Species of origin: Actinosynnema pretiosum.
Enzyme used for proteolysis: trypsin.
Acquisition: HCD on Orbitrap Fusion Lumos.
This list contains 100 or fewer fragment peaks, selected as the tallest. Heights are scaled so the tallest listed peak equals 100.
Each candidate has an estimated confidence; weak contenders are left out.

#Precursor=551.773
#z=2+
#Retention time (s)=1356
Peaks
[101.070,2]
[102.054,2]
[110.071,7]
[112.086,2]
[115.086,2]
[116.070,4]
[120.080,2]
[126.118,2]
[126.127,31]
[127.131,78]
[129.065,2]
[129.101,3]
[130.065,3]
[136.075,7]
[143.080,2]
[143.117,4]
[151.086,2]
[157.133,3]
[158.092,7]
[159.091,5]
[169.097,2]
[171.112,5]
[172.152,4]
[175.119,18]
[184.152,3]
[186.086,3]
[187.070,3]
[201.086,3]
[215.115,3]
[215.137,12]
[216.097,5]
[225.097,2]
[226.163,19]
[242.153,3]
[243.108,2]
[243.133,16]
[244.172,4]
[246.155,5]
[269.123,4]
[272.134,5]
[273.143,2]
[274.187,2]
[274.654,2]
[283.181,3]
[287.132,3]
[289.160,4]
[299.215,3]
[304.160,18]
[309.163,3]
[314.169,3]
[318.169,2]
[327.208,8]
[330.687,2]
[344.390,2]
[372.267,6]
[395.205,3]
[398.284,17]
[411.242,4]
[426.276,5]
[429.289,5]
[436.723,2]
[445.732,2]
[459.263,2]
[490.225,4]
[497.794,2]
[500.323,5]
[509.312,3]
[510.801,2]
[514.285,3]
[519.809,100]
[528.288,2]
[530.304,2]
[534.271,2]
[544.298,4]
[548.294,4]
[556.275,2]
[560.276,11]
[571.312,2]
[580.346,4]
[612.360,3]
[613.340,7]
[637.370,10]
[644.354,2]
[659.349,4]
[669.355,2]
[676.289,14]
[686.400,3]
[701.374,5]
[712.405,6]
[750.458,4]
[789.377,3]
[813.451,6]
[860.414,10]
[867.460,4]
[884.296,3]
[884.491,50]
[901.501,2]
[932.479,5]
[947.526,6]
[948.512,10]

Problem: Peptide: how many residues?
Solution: Residues: 10.

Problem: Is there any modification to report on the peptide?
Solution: No, there is none to report.

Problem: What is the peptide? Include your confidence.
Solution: LEAIGEADER (confidence 98%)

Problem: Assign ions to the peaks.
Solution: 102.054 E immonium, 112.086 R-NH3 immonium, 158.092 y1-NH3, 175.119 y1, 215.137 a2, 243.133 b2, 287.132 y2-NH3, 304.160 y2, 314.169 b3, 490.225 y4, 676.289 y6, 789.377 y7, 860.414 y8